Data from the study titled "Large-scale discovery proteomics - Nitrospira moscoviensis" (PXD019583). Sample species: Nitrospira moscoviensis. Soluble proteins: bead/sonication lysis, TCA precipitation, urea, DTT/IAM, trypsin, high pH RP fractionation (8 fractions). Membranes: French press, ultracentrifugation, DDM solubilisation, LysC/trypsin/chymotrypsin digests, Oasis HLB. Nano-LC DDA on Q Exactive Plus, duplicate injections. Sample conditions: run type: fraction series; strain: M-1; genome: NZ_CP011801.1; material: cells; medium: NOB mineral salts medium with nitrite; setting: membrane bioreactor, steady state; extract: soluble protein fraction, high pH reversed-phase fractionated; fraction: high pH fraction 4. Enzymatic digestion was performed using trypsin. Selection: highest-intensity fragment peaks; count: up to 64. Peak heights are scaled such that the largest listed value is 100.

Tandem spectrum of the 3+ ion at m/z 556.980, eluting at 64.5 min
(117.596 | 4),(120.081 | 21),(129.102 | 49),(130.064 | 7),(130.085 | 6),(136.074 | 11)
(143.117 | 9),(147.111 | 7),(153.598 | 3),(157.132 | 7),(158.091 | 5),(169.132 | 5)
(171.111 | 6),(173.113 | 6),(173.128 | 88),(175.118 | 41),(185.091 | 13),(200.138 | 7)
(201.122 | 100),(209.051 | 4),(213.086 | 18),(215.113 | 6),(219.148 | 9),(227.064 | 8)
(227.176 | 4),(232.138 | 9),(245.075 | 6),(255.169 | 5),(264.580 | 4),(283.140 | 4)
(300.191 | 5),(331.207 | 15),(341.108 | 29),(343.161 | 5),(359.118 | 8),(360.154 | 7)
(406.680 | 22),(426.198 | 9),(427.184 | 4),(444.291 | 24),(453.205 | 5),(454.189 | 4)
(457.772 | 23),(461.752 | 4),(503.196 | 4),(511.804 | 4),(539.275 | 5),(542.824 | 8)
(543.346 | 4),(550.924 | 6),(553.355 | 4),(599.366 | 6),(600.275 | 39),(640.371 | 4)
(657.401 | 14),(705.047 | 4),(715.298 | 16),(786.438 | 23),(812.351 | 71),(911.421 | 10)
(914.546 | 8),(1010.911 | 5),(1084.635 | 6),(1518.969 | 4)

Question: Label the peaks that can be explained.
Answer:
y1: 175.118
y2: 232.138
y3: 331.207
y4: 444.291
y6: 657.401
y7: 786.438
y8^2: 457.772
y10: 1084.635
y10^2: 542.824
y11^2: 599.366
b2: 245.075
b3: 359.118
y1-17: 158.091
y2-17: 215.113
y6-17: 640.371
b2-18: 227.064
b3-18: 341.108
b4-18: 454.189
int(DNL): 343.161

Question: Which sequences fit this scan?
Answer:
1. EDNLLGLKENVIVGR [near certain]

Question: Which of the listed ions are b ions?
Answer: b2 and b3.

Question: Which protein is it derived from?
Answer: DNA-directed RNA polymerase subunit beta' (rpoC, A0A0K2G9J9), residues 1330 to 1344.

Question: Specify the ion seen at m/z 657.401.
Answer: That's y6 at m/z 657.401, in other words the last 6 residues (NVIVGR), charge 1+.

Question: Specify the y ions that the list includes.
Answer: y1, y2, y3, y4, y6, y7, y8, y10 and y11.